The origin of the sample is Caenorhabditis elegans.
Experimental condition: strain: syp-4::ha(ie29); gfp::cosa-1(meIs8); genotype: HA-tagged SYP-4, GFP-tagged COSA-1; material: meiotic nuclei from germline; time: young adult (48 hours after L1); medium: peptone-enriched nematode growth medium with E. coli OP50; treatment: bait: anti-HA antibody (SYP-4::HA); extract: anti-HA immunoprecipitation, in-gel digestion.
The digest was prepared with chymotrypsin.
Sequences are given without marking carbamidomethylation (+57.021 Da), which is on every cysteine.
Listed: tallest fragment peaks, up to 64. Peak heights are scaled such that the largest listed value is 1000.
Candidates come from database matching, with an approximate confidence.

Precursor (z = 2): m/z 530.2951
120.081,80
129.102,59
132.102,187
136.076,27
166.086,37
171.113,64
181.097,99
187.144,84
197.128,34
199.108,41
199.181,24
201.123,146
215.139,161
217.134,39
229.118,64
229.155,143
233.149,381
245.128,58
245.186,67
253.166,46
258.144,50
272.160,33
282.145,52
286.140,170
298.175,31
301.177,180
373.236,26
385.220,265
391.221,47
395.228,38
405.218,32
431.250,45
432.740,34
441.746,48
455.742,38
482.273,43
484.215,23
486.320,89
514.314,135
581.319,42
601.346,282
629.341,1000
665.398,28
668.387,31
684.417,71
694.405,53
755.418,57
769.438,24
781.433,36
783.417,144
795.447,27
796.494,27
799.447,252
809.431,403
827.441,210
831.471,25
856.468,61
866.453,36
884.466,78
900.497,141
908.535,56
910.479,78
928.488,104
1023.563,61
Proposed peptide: DLRPFPTTL (almost certain, 99%)
Modifications: none; Theoretical neutral mass: 1058.5760 Da; Error: -0.4 ppm; Backbone bonds with an ion: 6 of 8; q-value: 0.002; Neutral mass: 1058.576 Da; Specificity: one end was not made by the enzyme
Peak assignments:
120.081,80 <imm. F>
129.102,59 <none>
132.102,187 <y1>
136.076,27 <none>
166.086,37 <none>
171.113,64 <int(PT-CO)>
181.097,99 <int(PT-H2O)>
187.144,84 <none>
197.128,34 <none>
199.108,41 <int(PT)>
199.181,24 <none>
201.123,146 <a2>
215.139,161 <y2-H2O>
217.134,39 <int(PF-CO)>
229.118,64 <b2>
229.155,143 <none>
233.149,381 <y2>
245.128,58 <int(PF)>
245.186,67 <none>
253.166,46 <none>
258.144,50 <none>
272.160,33 <none>
282.145,52 <none>
286.140,170 <none>
298.175,31 <none>
301.177,180 <none>
373.236,26 <none>
385.220,265 <b3>
391.221,47 <none>
395.228,38 <none>
405.218,32 <b7-H2O²⁺>
431.250,45 <y4>
432.740,34 <none>
441.746,48 <none>
455.742,38 <b8-H2O²⁺>
482.273,43 <b4>
484.215,23 <none>
486.320,89 <none>
514.314,135 <int(LRPF)>
581.319,42 <none>
601.346,282 <a5>
629.341,1000 <b5>
665.398,28 <none>
668.387,31 <none>
684.417,71 <none>
694.405,53 <none>
755.418,57 <none>
769.438,24 <none>
781.433,36 <none>
783.417,144 <none>
795.447,27 <none>
796.494,27 <none>
799.447,252 <a7>
809.431,403 <b7-H2O>
827.441,210 <b7>
831.471,25 <y7>
856.468,61 <none>
866.453,36 <none>
884.466,78 <none>
900.497,141 <a8>
908.535,56 <none>
910.479,78 <b8-H2O>
928.488,104 <b8>
1023.563,61 <none>